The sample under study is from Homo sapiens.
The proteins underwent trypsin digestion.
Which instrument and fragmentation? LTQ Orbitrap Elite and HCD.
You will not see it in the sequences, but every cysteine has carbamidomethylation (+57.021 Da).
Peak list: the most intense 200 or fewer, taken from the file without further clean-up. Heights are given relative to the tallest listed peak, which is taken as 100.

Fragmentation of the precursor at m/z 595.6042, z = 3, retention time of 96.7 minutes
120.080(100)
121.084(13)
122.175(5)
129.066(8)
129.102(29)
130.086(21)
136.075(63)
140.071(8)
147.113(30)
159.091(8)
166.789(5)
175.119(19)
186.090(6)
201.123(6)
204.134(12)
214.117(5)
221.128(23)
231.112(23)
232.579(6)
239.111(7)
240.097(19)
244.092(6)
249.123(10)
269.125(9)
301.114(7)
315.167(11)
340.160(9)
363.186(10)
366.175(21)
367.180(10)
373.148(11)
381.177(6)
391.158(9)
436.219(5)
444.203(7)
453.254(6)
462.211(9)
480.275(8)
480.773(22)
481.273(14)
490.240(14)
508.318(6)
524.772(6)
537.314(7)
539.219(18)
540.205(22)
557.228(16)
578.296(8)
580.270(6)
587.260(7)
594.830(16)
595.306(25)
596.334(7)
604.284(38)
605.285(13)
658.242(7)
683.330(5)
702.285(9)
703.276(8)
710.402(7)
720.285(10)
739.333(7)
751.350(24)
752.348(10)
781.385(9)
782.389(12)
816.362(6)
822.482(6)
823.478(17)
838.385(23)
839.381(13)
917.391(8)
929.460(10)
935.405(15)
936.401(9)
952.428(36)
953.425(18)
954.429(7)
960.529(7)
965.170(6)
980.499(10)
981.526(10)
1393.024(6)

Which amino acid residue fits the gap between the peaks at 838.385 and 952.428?
Subtraction gives 114.043, which matches the residue mass of asparagine (N) (114.043).

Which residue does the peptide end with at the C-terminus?
That is arginine (R).

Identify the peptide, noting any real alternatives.
QQANDYLNSFNWER
P(correct): 0.99

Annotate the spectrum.
175.119 y1, 490.240 y3, 604.284 y4, 751.350 y5, 838.385 y6, 952.428 y7, 557.228 b5, 587.260 y4-17, 935.405 y7-17, 239.111 b2-18, 240.097 b2-17, 539.219 b5-18, 540.205 b5-17, 702.285 b6-18, 301.114 internal AND, 315.167 internal LNS, 120.080 immonium F, 136.075 immonium Y, 159.091 immonium W, 121.084 immonium F+i, 605.285 y4+i, 752.348 y5+i, 839.381 y6+i, 936.401 y7-17+i, 953.425 y7+i, 954.429 y7+2i

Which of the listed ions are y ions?
y1, y3, y4, y5, y6 and y7.

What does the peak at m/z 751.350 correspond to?
Ion y5 is the peak at m/z 751.350: the last 5 residues (FNWER), charge 1+.

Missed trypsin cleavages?
Missed cleavages: none.